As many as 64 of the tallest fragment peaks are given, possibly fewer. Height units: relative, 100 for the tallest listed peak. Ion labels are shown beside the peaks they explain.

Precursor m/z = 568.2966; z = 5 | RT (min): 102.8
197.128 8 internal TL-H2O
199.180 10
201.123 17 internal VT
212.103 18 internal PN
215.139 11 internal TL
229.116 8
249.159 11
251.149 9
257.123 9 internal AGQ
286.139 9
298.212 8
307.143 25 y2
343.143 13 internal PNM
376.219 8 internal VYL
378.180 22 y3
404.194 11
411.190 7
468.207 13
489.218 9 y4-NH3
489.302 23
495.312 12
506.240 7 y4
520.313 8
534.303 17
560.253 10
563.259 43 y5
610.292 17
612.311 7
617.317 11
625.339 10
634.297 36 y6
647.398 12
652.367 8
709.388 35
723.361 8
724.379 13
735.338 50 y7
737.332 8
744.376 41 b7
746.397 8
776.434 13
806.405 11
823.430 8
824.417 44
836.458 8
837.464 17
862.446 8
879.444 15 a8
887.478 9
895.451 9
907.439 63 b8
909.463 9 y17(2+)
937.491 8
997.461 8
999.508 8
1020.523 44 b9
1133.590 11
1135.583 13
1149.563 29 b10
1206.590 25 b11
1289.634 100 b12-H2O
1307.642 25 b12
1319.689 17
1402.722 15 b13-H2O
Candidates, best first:
1) ALADHHVYLEGTLLKPNMVTAGQAC(+57.02)K (90%)
PTMs: carbamidomethylation on C25 | Cleavages seen: 12 of 25 | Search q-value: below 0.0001 | Species: Schistosoma mansoni | Order not fixed by the main ion series: A1-V7, L13-V19, C25-K26

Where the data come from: The sample analysed here came from Schistosoma mansoni. Conditions of this sample: material: male head; time: adult, 45 days after mouse infection; sex: male. Proteolysis was carried out with trypsin.